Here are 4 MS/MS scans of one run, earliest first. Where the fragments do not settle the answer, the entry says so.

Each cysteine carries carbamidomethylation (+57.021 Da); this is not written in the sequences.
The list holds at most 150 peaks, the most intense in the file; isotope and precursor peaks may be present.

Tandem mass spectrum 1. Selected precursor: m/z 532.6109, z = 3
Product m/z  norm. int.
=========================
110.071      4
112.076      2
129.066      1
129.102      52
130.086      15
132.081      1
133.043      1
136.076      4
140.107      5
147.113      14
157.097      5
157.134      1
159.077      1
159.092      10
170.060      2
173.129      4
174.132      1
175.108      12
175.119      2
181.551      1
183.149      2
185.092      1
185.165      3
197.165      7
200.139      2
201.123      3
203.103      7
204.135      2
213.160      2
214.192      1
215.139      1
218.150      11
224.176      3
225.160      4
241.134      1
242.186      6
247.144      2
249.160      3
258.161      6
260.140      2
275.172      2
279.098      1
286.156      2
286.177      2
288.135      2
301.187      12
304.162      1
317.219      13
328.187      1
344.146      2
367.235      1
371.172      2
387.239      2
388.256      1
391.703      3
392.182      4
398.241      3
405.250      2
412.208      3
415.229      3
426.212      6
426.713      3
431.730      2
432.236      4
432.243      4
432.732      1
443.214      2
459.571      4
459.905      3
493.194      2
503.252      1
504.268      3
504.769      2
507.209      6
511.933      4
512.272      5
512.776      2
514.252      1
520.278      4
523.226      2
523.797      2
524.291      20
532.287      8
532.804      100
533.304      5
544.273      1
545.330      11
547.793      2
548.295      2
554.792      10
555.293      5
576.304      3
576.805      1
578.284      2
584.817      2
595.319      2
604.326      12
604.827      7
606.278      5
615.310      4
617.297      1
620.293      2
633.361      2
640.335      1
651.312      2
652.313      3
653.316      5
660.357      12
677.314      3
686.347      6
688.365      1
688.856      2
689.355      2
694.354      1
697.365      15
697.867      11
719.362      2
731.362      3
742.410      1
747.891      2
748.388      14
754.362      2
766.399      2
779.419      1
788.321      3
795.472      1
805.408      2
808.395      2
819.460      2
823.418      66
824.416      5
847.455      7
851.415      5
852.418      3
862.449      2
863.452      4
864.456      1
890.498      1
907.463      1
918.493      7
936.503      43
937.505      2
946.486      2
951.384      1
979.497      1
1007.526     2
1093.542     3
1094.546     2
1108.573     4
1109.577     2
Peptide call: TTWVTK(+56.03)HAAENPGK (90%)
Species: Homo sapiens
Fragment annotation:
129.102	y_1-H2O+
130.086	y_1-NH3+
697.365	y_12++
147.113	y_1+
604.326	y_11++
301.187	y_3+
175.108	a_2+
697.867	y_12++ isotope
159.092	imm W
554.792	y_10++
203.103	b_2+
604.827	y_11++ isotope
686.347	y_7+
555.293	y_10++ isotope
615.310	y_6+
110.071	imm H
1108.573	y_10+
504.268	y_9++
412.208	y_8++
415.229	y_4+
688.856	y_12-NH3++
689.355	y_12-NH3++ isotope
1109.577	y_10+ isotope
747.891	y_13++
371.172	b_3-H2O+
1007.526	y_9+
204.135	y_2+
595.319	y_11-H2O++
504.769	y_9++ isotope
185.092	b_2-H2O+
688.365	y_12-H2O++
544.273	y_5+

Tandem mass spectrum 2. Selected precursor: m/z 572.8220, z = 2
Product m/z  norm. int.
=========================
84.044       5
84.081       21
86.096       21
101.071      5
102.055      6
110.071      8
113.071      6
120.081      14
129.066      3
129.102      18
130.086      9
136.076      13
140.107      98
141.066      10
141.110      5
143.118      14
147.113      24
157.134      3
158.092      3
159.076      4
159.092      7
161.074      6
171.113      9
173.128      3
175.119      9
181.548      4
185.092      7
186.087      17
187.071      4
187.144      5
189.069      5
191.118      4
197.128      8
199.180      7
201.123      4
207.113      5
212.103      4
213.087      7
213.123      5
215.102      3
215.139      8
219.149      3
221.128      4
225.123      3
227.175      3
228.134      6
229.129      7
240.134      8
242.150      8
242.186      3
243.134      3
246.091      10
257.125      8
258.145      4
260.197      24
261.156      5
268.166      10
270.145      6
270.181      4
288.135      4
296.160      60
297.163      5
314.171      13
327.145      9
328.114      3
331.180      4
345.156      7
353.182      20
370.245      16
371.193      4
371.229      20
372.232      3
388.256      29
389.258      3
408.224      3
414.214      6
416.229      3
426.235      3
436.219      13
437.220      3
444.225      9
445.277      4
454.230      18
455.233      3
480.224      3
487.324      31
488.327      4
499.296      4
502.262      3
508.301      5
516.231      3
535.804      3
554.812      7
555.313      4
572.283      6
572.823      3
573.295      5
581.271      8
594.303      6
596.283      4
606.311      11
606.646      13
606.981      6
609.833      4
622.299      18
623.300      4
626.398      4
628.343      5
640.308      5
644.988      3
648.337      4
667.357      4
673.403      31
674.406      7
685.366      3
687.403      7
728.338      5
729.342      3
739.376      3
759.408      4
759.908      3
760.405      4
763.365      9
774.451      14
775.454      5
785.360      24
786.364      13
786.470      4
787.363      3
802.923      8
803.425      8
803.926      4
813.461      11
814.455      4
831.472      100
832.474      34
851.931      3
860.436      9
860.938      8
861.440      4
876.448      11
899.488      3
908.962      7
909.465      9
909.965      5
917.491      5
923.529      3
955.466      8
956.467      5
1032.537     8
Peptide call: EK(+56.03)GTWVQLK (90%)
Species: Homo sapiens
Fragment annotation:
831.472	y_7+
296.160	b_2-H2O+
832.474	y_7+ isotope
673.403	y_5+
487.324	y_4+
388.256	y_3+
147.113	y_1+
260.197	y_2+
86.096	imm L/I
84.081	imm K-NH3
371.229	y_3-NH3+
353.182	b_3-H2O+
129.102	y_1-H2O+
454.230	b_4-H2O+
370.245	y_3-H2O+
774.451	y_6+
314.171	b_2+
813.461	y_7-H2O+
130.086	y_1-NH3+
444.225	internal GTWV
327.145	internal GTW-H2O
345.156	internal GTW
159.092	imm W
674.406	y_5+ isotope
414.214	internal WVQ
102.055	a_1+
508.301	y_8++
640.308	b_5-H2O+
84.044	imm E-H2O
297.163	b_2-H2O+ isotope
775.454	y_6+ isotope
101.071	imm Q
499.296	y_8-H2O++
488.327	y_4+ isotope
371.193	b_3+
572.823	parent++
455.233	b_4-H2O+ isotope
389.258	y_3+ isotope
242.186	y_2-H2O+
739.376	b_6-H2O+
372.232	y_3-NH3+ isotope

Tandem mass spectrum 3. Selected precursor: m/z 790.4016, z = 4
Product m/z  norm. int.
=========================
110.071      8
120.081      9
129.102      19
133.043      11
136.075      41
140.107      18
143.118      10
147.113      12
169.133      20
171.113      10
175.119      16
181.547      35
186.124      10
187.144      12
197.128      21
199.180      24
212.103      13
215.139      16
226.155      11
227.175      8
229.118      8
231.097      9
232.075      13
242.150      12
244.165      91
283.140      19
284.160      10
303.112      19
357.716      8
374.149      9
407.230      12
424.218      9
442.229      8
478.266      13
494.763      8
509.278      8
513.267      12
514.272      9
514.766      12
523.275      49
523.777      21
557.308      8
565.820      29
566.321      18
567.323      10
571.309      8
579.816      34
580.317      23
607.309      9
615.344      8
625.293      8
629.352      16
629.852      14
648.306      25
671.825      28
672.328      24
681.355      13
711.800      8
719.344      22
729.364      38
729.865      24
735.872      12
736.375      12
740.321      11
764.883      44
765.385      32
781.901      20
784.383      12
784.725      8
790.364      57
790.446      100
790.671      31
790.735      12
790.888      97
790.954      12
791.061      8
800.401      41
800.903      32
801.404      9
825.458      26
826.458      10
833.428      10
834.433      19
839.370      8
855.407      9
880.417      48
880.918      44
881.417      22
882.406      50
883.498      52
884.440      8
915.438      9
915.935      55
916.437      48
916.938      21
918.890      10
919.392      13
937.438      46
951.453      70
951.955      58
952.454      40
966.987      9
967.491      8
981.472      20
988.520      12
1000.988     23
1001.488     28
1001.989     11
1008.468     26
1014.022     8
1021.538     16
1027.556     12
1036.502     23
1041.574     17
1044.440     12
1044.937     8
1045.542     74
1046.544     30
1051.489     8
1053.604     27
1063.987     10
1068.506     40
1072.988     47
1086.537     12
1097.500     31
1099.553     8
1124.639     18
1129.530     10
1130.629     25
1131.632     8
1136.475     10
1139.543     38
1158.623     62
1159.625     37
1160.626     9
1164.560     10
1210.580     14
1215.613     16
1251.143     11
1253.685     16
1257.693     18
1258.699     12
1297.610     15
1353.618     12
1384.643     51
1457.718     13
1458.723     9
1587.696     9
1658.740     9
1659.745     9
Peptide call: LRK(+56.03)EGGQYGLVAACAAGGQGHAMIVEAYPK (90%)
Species: Homo sapiens
Fragment annotation:
244.165	y_2+
1045.542	b_9+
951.453	y_19++
1158.623	b_10+
951.955	y_19++ isotope
915.935	y_18++
523.275	b_9++
916.437	y_18++ isotope
880.417	y_17++
880.918	y_17++ isotope
764.883	y_15++
136.075	imm Y
800.401	y_16++
952.454	y_19++ 2nd isotope
729.364	y_14++
1159.625	b_10+ isotope
579.816	b_10++
800.903	y_16++ isotope
765.385	y_15++ isotope
1046.544	b_9+ isotope
825.458	b_7+
1130.629	a_10+
729.865	y_14++ isotope
580.317	b_10++ isotope
881.417	y_17++ 2nd isotope
523.777	b_9++ isotope
916.938	y_18++ 2nd isotope
303.112	internal AAC
129.102	y_1-H2O+
1257.693	b_11+
629.352	b_11++
1215.613	y_11+
1021.538	y_9+
629.852	b_11++ isotope
1457.718	y_14+
478.266	y_4+
1258.699	b_11+ isotope
147.113	y_1+
407.230	y_3+
242.150	internal VAA
988.520	b_8+
514.766	b_9-NH3++
226.155	y_2-H2O+
133.043	imm C(cam)
826.458	b_7+ isotope
374.149	internal AACA
801.404	y_16++ 2nd isotope
1458.723	y_14+ isotope
607.309	y_5+
1160.626	b_10+ 2nd isotope
110.071	imm H
571.309	b_10-NH3++
1131.632	a_10+ isotope
494.763	b_8++

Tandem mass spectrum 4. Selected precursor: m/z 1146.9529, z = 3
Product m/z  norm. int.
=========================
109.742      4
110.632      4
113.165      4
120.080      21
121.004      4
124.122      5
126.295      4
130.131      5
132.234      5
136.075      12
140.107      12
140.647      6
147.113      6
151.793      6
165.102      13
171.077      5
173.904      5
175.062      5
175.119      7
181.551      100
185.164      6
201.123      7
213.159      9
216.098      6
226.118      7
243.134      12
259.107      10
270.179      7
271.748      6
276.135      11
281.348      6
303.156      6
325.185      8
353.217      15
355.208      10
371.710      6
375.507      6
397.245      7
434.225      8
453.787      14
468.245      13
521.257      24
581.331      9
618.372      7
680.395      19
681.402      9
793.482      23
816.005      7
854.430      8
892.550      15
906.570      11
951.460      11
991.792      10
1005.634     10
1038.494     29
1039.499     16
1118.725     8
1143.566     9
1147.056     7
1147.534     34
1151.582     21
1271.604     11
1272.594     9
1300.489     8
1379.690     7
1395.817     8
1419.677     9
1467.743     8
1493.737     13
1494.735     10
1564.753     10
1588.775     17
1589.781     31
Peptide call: IVPAK(+56.03)DLVLLSEIEVAQANDIISSTEISSAEK (40%)
Fragment annotation:
1038.494	y_10+
521.257	y_5+
793.482	b_7+
1151.582	y_11+
680.395	b_6+
1039.499	y_10+ isotope
892.550	b_8+
353.217	internal PAK(+56.03)
1493.737	y_14+
468.245	internal PAK(+56.03)D
951.460	y_9+
1564.753	y_15+
1005.634	b_9+
1494.735	y_14+ isotope
213.159	b_2+
581.331	internal PAK(+56.03)DL
681.402	b_6+ isotope
1118.725	b_10+
434.225	y_4+
1379.690	y_13+
397.245	b_7++
147.113	y_1+
185.164	a_2+

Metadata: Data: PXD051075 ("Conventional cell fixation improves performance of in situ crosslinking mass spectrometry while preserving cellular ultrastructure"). Organisms in this study: Escherichia coli and Homo sapiens. The protease used was trypsin. Instrument: Orbitrap Eclipse, HCD.